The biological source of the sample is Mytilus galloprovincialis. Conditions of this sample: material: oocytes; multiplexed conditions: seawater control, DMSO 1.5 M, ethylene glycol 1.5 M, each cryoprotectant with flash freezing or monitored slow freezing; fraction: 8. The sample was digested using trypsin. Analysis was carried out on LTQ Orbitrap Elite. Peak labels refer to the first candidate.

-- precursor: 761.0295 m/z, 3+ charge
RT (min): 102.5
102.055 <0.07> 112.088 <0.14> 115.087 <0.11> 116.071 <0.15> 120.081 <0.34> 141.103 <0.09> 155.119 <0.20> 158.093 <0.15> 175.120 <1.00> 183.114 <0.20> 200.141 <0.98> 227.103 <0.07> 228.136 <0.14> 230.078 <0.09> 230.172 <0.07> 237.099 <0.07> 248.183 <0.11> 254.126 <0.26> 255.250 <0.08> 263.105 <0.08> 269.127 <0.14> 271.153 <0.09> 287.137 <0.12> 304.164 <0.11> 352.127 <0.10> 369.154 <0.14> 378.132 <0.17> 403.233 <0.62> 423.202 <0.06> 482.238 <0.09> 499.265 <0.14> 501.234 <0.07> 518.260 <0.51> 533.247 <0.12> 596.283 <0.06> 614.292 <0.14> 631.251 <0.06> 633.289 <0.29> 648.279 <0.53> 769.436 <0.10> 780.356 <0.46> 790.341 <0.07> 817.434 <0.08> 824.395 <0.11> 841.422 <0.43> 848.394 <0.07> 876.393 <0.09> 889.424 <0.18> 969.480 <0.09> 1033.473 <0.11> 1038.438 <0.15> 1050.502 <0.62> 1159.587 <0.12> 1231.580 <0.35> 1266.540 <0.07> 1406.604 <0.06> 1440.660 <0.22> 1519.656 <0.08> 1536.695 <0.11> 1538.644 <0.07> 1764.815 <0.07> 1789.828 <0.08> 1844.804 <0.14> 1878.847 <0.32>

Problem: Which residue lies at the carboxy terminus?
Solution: The residue is arginine (R).

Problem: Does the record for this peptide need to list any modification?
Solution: No reportable modification.

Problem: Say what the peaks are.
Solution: 102.055 -> imm. E | 112.088 -> imm. R-NH3 | 120.081 -> imm. F | 158.093 -> y1-NH3 | 175.120 -> y1 | 200.141 -> a2 | 228.136 -> b2 | 230.078 -> int(DN) | 263.105 -> int(FD) | 271.153 -> int(NR) | 287.137 -> y2-NH3 | 304.164 -> y2 | 378.132 -> int(FDD) | 403.233 -> y3 | 499.265 -> int(IDNR) | 501.234 -> y4-NH3 | 518.260 -> y4 | 533.247 -> int(FDNR) | 596.283 -> b5-NH3 | 633.289 -> y5 | 780.356 -> y6 | 824.395 -> b7-NH3 | 841.422 -> b7 | 969.480 -> b8 | 1033.473 -> y8-NH3 | 1050.502 -> y8 | 1231.580 -> b10 | 1440.660 -> y11 | 1878.847 -> b15

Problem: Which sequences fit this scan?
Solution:
1) NIDNRLDQFDNRFDDVER: secure, 98%

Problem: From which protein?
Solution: Uncharacterized protein (MGAL_10B060635, A0A8B6GB76), residues 101 to 118.

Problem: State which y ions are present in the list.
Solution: y1, y2, y3, y4, y5, y6, y8 and y11.